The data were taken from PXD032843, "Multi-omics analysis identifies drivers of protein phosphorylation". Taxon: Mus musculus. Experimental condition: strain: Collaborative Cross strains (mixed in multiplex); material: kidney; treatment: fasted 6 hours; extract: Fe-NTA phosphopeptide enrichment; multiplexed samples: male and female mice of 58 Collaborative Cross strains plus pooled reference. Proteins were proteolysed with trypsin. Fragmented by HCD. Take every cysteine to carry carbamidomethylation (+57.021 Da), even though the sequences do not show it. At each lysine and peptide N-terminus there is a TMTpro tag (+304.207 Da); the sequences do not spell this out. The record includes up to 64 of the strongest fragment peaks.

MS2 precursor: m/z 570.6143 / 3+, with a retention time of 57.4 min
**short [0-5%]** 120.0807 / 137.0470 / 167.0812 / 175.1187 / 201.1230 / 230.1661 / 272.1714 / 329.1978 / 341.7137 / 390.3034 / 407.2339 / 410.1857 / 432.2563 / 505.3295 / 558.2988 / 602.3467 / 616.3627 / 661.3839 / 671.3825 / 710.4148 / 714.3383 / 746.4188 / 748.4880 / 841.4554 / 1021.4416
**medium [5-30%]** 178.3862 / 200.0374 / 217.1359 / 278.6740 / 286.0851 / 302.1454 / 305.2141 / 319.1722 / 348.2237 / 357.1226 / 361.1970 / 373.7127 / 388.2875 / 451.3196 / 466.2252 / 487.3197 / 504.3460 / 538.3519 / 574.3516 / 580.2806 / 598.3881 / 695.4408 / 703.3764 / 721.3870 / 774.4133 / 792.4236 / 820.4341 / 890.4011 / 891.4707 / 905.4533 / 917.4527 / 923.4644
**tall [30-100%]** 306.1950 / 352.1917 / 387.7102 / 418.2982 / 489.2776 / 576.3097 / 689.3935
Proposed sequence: LSS(+79.97)M(+15.99)AMISGLSGR [90%] or LS(+79.97)SM(+15.99)AMISGLSGR [10%]
The peaks do not settle the modification site.
Mods: phosphorylation on S3 and oxidation on M4; Elemental formula: C61[13C]7H122N17[15N]2O25PS2; Monoisotopic mass: 1708.8214 Da; Matched intensity: 48%; From protein: Myosin light chain kinase, smooth muscle (Mylk, Q6PDN3); Protein positions: 1780-1792
Fragment matches (top candidate):
ion	m/z
y1	175.1187
int. IS	201.1230
y3-NH3	302.1454
whole tag	305.2141
y3	319.1722
a1	390.3034
b1	418.2982
y4	432.2563
b2-H2O	487.3197
y5	489.2776
b2	505.3295
y6-H2O	558.2988
b3-H3PO4	574.3516
y6	576.3097
y7-H2O	671.3825
y7	689.3935
b4-H3PO4	721.3870
b5-H3PO4	792.4236
y8	820.4341
b5	890.4011
y9	891.4707
b6-H3PO4	923.4644
b6	1021.4416